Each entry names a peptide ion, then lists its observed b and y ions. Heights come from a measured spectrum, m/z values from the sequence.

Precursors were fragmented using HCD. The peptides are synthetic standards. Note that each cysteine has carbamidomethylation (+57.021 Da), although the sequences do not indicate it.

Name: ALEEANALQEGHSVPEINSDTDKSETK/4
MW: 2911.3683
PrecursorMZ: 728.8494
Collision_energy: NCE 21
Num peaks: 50
147.11 1 y1
185.13 36 b2
248.16 4 y2
296.67 1 y5++
314.17 10 b3
404.71 1 y7++
443.21 7 b4
464.24 1 y4
488.57 2 y13+++
505.74 1 y9++
514.25 5 b5
562.76 1 y10++
592.33 1 y5
596.29 1 y16+++
615.29 2 y17+++
619.30 2 y11++
628.29 2 b6
658.31 3 y18+++
699.33 2 b7
700.99 7 y19+++
725.35 7 b14++
732.35 15 y13++
738.69 15 y20+++
762.37 12 y21+++
781.88 1 y14++
800.38 27 y22+++
808.40 1 y7
812.41 1 b8
824.06 33 y23+++
825.40 3 y15++
838.40 1 b16++
867.08 48 y24+++
889.08 1 b25+++
893.93 1 y16++
894.94 1 b17++
910.09 100 y25+++
922.44 1 y17++
923.43 1 y8
940.47 1 b9
947.78 1 y26+++
986.96 1 y18++
1010.46 1 y9
1050.99 1 y19++
1069.52 1 b10
1107.53 1 y20++
1124.51 1 y10
1143.05 1 y21++
1235.59 1 y23++
1449.70 1 b14
1463.69 1 y13

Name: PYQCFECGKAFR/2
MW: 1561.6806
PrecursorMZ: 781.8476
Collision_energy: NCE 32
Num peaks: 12
175.12 37 y1
261.12 26 b2
389.18 18 b3
393.22 15 y3
578.34 18 y5
651.79 19 y10++
738.37 47 y6
867.41 42 y7
1014.48 55 y8
1174.51 100 y9
1302.57 62 y10
1465.64 23 y11

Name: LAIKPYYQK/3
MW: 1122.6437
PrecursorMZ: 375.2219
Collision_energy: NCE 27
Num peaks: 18
147.11 7 y1
185.13 17 b2
275.17 6 y2
298.21 1 b3
301.15 1 y4++
349.68 8 y5++
413.73 32 y6++
425.25 1 b7++
438.23 14 y3
470.27 5 y7++
505.79 35 y8++
523.36 1 b5
601.30 6 y4
686.42 1 b6
698.35 100 y5
826.45 17 y6
849.49 1 b7
939.53 1 y7

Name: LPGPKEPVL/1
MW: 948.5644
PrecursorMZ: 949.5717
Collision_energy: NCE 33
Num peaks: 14
211.14 7 b2
231.17 4 y2
268.17 5 b3
328.22 19 y3
365.22 6 b4
457.27 4 y4
493.31 39 b5
585.36 3 y5
622.36 100 b6
682.41 34 y6
719.41 3 b7
739.43 32 y7
818.48 34 b8
836.49 66 y8

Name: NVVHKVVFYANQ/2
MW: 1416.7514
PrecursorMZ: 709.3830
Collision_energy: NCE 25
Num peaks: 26
147.08 63 y1
214.12 49 b2
261.12 100 y2
313.19 20 b3
332.16 35 y3
450.25 21 b4
462.28 2 b8++
495.22 24 y4
543.81 9 b9++
553.29 8 y9++
578.34 19 b5
579.33 23 b10++
602.83 23 y10++
636.35 30 b11++
642.29 23 y5
652.36 4 y11++
677.41 31 b6
741.36 4 y6
776.48 53 b7
923.55 41 b8
968.52 16 y8
1086.61 43 b9
1105.58 31 y9
1157.65 65 b10
1204.65 18 y10
1271.69 21 b11

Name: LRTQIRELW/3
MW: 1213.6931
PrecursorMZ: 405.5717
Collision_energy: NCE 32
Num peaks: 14
205.10 17 y1
250.15 1 b4++
270.19 6 b2
318.18 1 y2
371.24 7 b3
384.75 49 b6++
449.27 100 b7++
499.30 15 b4
505.81 22 b8++
551.31 3 y8++
603.32 7 y4
612.38 7 b5
716.41 4 y5
897.53 2 b7

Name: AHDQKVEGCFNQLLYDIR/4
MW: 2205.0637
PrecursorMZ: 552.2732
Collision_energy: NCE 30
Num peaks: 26
175.12 9 y1
209.10 18 b2
283.65 3 y4++
288.20 94 y2
324.13 6 b3
340.19 6 y5++
403.23 18 y3
404.70 3 b7++
429.52 13 b11+++
433.21 2 b8++
452.19 6 b4
472.21 16 b12+++
509.91 1 b13+++
513.23 33 b9++
566.29 79 y4
580.28 3 b5
586.76 17 b10++
643.78 30 b11++
679.38 100 y5
707.81 49 b12++
764.35 8 b13++
792.46 20 y6
808.39 6 b7
920.52 2 y7
1025.45 2 b9
1172.52 1 b10

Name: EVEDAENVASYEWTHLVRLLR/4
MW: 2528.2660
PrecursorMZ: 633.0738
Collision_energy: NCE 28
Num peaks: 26
175.12 3 y1
229.12 7 b2
358.16 1 b3
385.27 1 y6++
453.80 2 y7++
495.95 3 y11+++
504.33 4 y8++
524.96 6 y12+++
544.22 2 b5
548.64 9 y13+++
581.66 2 y14+++
597.37 14 y9++
619.68 2 y15+++
661.89 16 y10++
662.69 1 y16+++
673.27 2 b6
686.37 3 y17+++
743.42 19 y11++
786.94 64 y12++
787.31 4 b7
822.45 100 y13++
871.99 13 y14++
886.38 2 b8
929.01 17 y15++
993.53 4 y16++
1029.05 3 y17++

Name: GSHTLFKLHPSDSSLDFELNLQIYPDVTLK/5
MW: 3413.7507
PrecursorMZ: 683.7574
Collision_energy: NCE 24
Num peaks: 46
147.11 4 y1
260.20 2 y2
282.12 2 b3
336.70 19 y6++
361.24 6 y3
383.17 2 b4
418.23 16 y7++
460.31 4 y4
469.91 2 b13+++
474.77 1 y8++
496.25 3 b5
498.92 4 b14+++
511.28 5 b9++
536.61 3 b15+++
538.80 6 y9++
574.95 43 b16+++
595.34 7 y10++
603.32 3 b11++
623.98 8 b17+++
643.32 3 b6
652.37 7 y11++
660.84 4 b12++
666.99 27 b18+++
672.39 100 y6
704.35 7 b13++
704.68 10 b19+++
708.91 6 y12++
742.70 20 b20+++
747.87 35 b14++
773.43 5 y13++
780.39 19 b21+++
804.41 19 b15++
823.08 8 b22+++
835.46 52 y7
844.43 2 y22+++
846.96 5 y14++
860.77 4 b23+++
861.93 52 b16++
935.46 14 b17++
948.54 27 y8
999.98 22 b18++
1021.56 3 b9
1056.52 7 b19++
1076.60 12 y9
1113.54 9 b20++
1189.68 2 y10

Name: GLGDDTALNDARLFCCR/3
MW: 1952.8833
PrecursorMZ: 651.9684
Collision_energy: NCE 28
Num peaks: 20
171.11 12 b2
175.12 1 y1
228.13 3 b3
343.16 2 b4
458.19 1 b5
491.74 14 y7++
495.18 1 y3
549.25 1 y8++
606.27 7 y9++
630.27 1 b7
642.25 1 y4
662.82 14 y10++
698.33 20 y11++
748.86 23 y12++
755.33 1 y5
806.37 24 y13++
863.89 14 y14++
892.40 100 y15++
911.43 1 y6
982.47 1 y7